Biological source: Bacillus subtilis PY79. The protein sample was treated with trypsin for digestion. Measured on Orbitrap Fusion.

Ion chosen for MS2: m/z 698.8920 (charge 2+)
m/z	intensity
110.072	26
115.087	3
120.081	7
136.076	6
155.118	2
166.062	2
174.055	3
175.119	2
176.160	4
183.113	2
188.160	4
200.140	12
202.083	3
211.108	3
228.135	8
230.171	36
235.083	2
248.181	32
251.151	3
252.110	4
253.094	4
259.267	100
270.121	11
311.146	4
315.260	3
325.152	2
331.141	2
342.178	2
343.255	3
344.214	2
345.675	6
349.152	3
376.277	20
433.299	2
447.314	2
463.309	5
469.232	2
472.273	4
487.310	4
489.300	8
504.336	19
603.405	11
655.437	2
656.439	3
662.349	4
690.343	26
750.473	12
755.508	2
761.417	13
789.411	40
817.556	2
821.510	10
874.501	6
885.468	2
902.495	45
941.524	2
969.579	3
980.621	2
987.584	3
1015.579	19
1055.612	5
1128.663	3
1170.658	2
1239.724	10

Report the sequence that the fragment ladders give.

The precursor has m/z 698.8920 and charge 2+, which gives a neutral mass of 1395.769 Da.

y series, reading in from the C-terminus, initial value water plus a proton (19.018):
y1 376.277: +357.259 = K(+229.16)
y2 504.336: +128.059 = Q
y3 603.405: +99.069 = V
y4 750.473: +147.068 = F
y5 821.510: +71.037 = A
y7 1055.612: +234.102 = a gap that could be A + Y, or F + S, or H + P
MH+ exceeds the last y ion by 341.16, corresponding to a stretch that the mass alone does not identify

b series, read from the N-terminus, starting from a proton (1.007):
b2 228.135: +227.128 = a gap that could be A + R, or L/I + N, or Q + V
b3 342.178: +114.043 = N

Partial sequence: <227.128>N<234.102>AFVQK[TMT6plex].

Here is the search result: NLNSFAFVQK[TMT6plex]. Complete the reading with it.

The gap of 227.128 is NL, calculated 227.127.
The gap of 234.102 is SF, calculated 234.100.
Peptide mass: 1395.771 Da (calculated).

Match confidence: 99%
Fragment assignments: 120.081 imm(F), 200.140 a(2), 211.108 b(2)-NH3, 228.135 b(2), 230.171 whole tag, 325.152 b(3)-NH3, 342.178 b(3), 376.277 y(1), 487.310 y(2)-NH3, 504.336 y(2), 603.405 y(3), 750.473 y(4), 821.510 y(5), 1055.612 y(7)